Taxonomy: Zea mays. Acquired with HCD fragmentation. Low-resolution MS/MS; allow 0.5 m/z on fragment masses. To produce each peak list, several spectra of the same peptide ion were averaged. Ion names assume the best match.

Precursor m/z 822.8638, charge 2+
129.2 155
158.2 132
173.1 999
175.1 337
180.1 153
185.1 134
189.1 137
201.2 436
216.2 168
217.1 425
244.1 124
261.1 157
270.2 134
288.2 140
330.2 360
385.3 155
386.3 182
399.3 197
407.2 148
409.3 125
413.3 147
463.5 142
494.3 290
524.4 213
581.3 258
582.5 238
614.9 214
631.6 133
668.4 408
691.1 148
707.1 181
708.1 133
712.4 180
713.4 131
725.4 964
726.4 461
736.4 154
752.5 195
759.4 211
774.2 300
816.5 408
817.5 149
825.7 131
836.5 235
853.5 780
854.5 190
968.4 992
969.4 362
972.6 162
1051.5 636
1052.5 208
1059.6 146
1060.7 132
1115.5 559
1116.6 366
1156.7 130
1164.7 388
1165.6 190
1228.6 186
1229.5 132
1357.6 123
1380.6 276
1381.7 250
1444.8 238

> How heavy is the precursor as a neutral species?
Neutral mass = 2 × (m/z − 1.00728) = 1643.713 Da.

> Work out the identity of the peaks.
175.1 -> y1; 407.2 -> y3; 494.3 -> y4; 581.3 -> y5; 668.4 -> y6; 725.4 -> y7; 853.5 -> y8; 968.4 -> y9; 1115.5 -> y10; 1228.6 -> y11; 614.9 -> y11++; 1357.6 -> y12; 1444.8 -> y13; 201.2 -> b2; 288.2 -> b3; 158.2 -> y1-NH3; 270.2 -> b3-H2O; 399.3 -> b4-H2O; 173.1 -> a2; 726.4 -> y7 M+1; 854.5 -> y8 M+1; 969.4 -> y9 M+1; 1116.6 -> y10 M+1; 1229.5 -> y11 M+1

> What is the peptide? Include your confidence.
TVSELM(ox)DQGSSSTMR
ID confidence: 99%